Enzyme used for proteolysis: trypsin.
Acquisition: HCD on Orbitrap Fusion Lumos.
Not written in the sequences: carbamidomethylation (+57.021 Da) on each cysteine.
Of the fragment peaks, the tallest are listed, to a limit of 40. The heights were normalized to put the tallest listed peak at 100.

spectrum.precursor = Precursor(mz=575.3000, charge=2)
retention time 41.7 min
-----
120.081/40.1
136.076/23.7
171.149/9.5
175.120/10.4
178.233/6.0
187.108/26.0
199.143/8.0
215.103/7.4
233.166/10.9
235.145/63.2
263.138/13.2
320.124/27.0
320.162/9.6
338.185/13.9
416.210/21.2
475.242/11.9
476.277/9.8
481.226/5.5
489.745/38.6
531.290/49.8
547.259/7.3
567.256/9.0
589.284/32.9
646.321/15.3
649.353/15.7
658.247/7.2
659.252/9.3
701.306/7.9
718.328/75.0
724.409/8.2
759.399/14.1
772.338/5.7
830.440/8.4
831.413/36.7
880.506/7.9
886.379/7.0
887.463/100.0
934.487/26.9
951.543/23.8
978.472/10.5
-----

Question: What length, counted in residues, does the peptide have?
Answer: The peptide has 11 residues.

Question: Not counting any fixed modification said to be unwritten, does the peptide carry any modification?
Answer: No, none to report.

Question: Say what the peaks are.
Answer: 175.12 is y1 +R; 531.29 is y5; 646.32 is y6 +D; 759.40 is y7 +L; 830.44 is y8 +A; 887.46 is y9 +G; 263.14 is b2 +YV; 320.16 is b3 +G; 235.15 is a2; 136.08 is imm(Y)

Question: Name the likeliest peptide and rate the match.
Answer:
* YVGALDPTASR (confidence 99%)

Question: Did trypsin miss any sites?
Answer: No, none.

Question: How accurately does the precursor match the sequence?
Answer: The m/z should be 575.2986 in theory, so the error is +2.5 ppm.